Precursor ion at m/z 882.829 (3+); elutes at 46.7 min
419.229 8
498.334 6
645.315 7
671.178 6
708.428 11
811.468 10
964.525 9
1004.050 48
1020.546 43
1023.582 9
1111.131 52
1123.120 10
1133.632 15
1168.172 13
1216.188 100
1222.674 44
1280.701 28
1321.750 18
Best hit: SQPLTISDLIEKVAQTDVAYTLIK
Posterior probability: 90%
PTMs: none
Elemental formula: C119H200N28O39
Theoretical neutral mass: 2645.4527 Da
Intensity explained: 68%
Annotation:
* 708.428 = y6
* 1004.050 = y18²⁺
* 1023.582 = y9
* 1111.131 = y20²⁺
* 1133.632 = y10-H2O
* 1216.188 = y22²⁺
* 1222.674 = y11
* 1321.750 = y12

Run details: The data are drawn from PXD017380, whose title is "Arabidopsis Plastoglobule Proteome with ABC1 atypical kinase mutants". Sample species: Arabidopsis thaliana. The sample: strain: Col-0; time: 2.5 weeks growth; medium: soil, 16 hour photoperiod. Enzyme used for proteolysis: trypsin. Data were collected on Q Exactive.